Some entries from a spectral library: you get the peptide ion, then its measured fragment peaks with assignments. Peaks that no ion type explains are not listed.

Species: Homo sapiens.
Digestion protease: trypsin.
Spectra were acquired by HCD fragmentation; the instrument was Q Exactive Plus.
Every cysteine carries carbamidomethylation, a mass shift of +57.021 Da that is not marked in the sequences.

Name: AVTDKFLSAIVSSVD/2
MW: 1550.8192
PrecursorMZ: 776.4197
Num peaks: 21
120.0812 61 Imm-F
143.1182 40 a2
171.1131 35 b2
233.1133 46 y2
256.1295 54 int VSS-H2O
272.1595 16 b3
274.1411 11 int VSS
345.1780 9 int TDK
407.1785 10 y4
458.2513 20 b9-H2O++
467.2578 24 b9++
515.2837 10 b5
523.7992 11 b10++
662.3522 22 b6
844.4579 8 b8-H2O
862.4694 13 b8
915.4960 19 b9-H2O
933.5059 100 b9
1028.5787 13 b10-H2O
1046.5898 71 b10
1145.6571 10 b11
Chance of being right: 0.99

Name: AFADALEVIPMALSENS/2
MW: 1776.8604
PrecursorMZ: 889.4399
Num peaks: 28
120.0813 62 Imm-F
191.1179 31 a2
201.1053 16 b2-H2O
202.0824 19 y2-H2O
203.0670 35 y2-NH3
219.1133 44 b2
220.0937 39 y2
258.1089 20 int ADA
300.1368 100 int PMA
314.1722 22 int ALE
331.1269 21 y3-H2O
332.1089 11 y3-NH3
334.1411 22 int FAD
371.1929 16 int ADAL
405.1790 28 b4
413.2239 61 int IPMA
419.1441 13 y4-NH3
429.2018 16 int DALE
439.2555 16 int EVIP
476.2157 29 b5
589.2952 21 b6
629.2986 22 int PMALSE
718.3441 36 b7
817.4069 37 b8
830.3754 16 y8-H2O
848.3841 67 y8
930.4973 21 b9
961.4715 11 y9
Chance of being right: 0.99

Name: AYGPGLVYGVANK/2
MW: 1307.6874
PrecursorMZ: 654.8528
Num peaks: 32
127.0870 21 int GP-CO
129.1027 60 y1-H2O
130.0866 12 y1-NH3
136.0760 100 Imm-Y
147.1132 22 y1
155.0818 43 int GP
157.0974 5 int GV
207.1132 86 a2
212.1034 35 int GPG
228.1345 7 int GVA
235.1079 32 b2
244.1299 11 y2-NH3
261.1562 32 y2
268.1659 27 int PGL
292.1300 11 b3
315.1667 5 y3-NH3
320.1606 13 int VYG
325.1882 17 int GPGL
332.1933 41 y3
367.2350 13 int PGLV
431.2645 8 y4
488.2856 38 y5
509.2916 24 y10++
530.3015 4 int PGLVY
587.3224 8 int PGLVYG
634.3219 6 y6-NH3
651.3471 78 y6
750.4155 62 y7
863.5001 11 y8
920.5217 32 y9
1017.5768 13 y10
1074.5957 27 y11
Chance of being right: 0.99

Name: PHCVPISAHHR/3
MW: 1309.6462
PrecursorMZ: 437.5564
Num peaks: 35
133.0434 7 Imm-C(cam)
158.0927 9 y1-NH3
169.1334 10 int VP-CO
175.1193 66 y1
183.1135 7 int IS-H2O
183.1497 25 int PI-CO
197.1295 7 int VP
201.1240 13 int IS
207.1251 15 a2
211.1441 6 int PI
225.1224 21 y3++
232.1120 51 int CV-CO
235.1195 76 b2
247.6125 8 b4++
260.1070 9 int CV
275.1260 8 int HH
295.1511 11 y2-NH3
296.1366 10 b5++
298.0972 21 int HC
312.1780 36 y2
395.1503 22 b3
397.1659 27 int HCV
405.2049 11 y10+++
409.2253 26 y7++
449.2377 30 y3
466.2227 6 a4
494.2189 55 b4
520.2755 21 y4
589.2945 7 y5-H2O
590.2780 10 y5-NH3
591.2700 7 b5
607.3068 100 y5
720.3927 16 y6
817.4443 55 y7
916.5133 6 y8
Chance of being right: 0.99

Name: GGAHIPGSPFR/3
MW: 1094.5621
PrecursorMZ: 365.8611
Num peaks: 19
120.0812 100 Imm-F
158.0926 16 a3
175.1192 85 y1
210.1239 29 y3++
245.1288 17 y4-NH3++
266.1251 14 int GAH
295.1516 24 a4
305.1631 11 y2-NH3
322.1874 56 y2
323.1466 36 b4
402.2141 9 y3-NH3
408.2357 22 a5
419.2408 65 y3
436.2303 23 b5
506.2724 10 y4
545.2811 9 y5-H2O
563.2950 15 y5
642.3373 10 y6-H2O
660.3456 10 y6
Chance of being right: 0.99

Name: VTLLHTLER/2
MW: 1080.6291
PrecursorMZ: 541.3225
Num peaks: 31
158.0927 10 y1-NH3
173.1288 37 a2
175.1194 69 y1
183.1132 36 b2-H2O
187.1444 38 int TL-CO
197.1290 11 int TL-H2O
199.1809 30 int LL-CO
201.1237 47 b2
215.1393 30 int TL
227.1760 10 int LL
239.1146 16 int HT
251.1499 17 int LH
296.1972 58 b3-H2O
304.1623 7 y2
314.2078 9 b3
319.1749 32 y5-H2O++
328.1806 47 y5++
352.1991 6 int LHT
375.7172 13 y6-H2O++
384.7226 18 y6++
417.2471 15 y3
441.2658 9 y7++
482.7840 7 y8-H2O++
491.7882 18 y8++
518.2941 61 y4
637.3436 11 y5-H2O
638.3302 9 y5-NH3
655.3533 100 y5
768.4374 55 y6
881.5226 33 y7
982.5710 11 y8
Chance of being right: 0.99